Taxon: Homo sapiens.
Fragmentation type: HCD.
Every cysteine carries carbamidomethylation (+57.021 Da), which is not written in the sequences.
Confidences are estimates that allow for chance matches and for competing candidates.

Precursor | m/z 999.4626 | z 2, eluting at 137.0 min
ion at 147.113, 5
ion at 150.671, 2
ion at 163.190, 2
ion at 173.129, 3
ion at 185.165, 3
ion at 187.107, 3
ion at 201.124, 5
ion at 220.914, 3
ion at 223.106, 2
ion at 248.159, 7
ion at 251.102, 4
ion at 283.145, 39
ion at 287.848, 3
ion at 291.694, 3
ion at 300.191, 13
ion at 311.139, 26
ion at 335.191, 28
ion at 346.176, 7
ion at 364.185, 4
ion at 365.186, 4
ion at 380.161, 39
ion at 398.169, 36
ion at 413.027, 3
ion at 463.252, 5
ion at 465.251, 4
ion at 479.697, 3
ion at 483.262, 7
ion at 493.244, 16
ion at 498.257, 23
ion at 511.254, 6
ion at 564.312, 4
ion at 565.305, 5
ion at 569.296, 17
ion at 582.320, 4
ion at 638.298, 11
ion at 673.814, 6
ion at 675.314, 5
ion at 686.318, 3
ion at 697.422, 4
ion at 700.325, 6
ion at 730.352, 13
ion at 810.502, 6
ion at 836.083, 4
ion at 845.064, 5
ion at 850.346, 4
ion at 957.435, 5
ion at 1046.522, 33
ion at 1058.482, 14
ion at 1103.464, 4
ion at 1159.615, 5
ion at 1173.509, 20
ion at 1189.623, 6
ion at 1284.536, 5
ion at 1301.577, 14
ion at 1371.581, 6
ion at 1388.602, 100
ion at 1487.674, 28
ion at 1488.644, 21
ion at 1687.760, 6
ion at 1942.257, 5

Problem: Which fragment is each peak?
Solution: y1 147.11 | SL-CO internal 173.13 | VS internal 187.11 | SL internal 201.12 | YS-CO internal 223.11 | y2 248.16 | YS internal 251.10 | a2 283.15 | SLV internal 300.19 | b2 311.14 | y3 335.19 | YSL-H2O internal 346.18 | YSL internal 364.19 | b3-H2O 380.16 | b3 398.17 | YSLV internal 463.25 | a4 483.26 | b4-H2O 493.24 | y4 498.26 | b4 511.25 | y5 569.30 | y6 700.33 | y8 957.44 | y9 1058.48 | y10 1173.51 | y11-NH3 1284.54 | y11 1301.58 | y12-NH3 1371.58 | y12 1388.60 | y13 1487.67 | y15 1687.76

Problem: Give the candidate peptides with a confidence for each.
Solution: FYSLVSQDTQEMAYSTK, probability 0.99

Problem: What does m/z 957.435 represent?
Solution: Peak m/z 957.435 -> y8: the last 8 residues (QEMAYSTK), charge 1+.

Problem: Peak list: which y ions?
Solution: y1, y2, y3, y4, y5, y6, y8, y9, y10, y11, y12, y13 and y15.

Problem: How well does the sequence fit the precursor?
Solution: Error +0.9 ppm vs. calculated m/z 999.4617.